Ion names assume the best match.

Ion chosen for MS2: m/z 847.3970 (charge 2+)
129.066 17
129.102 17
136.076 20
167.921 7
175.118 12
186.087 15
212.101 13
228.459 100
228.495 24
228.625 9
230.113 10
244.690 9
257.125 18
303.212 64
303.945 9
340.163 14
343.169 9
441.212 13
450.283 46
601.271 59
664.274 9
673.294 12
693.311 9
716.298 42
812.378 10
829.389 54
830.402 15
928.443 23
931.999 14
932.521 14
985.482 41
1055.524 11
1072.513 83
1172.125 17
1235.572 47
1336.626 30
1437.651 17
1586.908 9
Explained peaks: b2+ 129.07, y1-H2O+ 129.10, imm(Y) 136.08, int. GQ 186.09, int. QT-H2O 212.10, int. QT 230.11, b3+ 257.13, y2+ 303.21, b4-H2O+ 340.16, b5-H2O+ 441.21, y3+ 450.28, y4+ 601.27, y5+ 716.30, y6+ 829.39, y7+ 928.44, y8+ 985.48, y9+ 1072.51, y10+ 1235.57, y11+ 1336.63, y12+ 1437.65
Peptide matches:
1) AGQTTYSGVIDC[Trioxidation]FRK (strong, 85%)
Mods: trioxidation on C12 | Chemical formula: C71H112N20O26S | Calculated mass: 1692.7777 Da | Mass error: +1.0 ppm | Backbone bonds with an ion: 12 of 14 | Measured neutral mass: 1692.779 Da | Order not shown by the fragments: A1-G2, R14-K15

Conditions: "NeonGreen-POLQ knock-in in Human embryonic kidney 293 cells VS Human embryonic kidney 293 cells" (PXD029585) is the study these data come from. Source organism: Homo sapiens. Cleavage enzyme: trypsin. Setup: Orbitrap Exploris 480, HCD.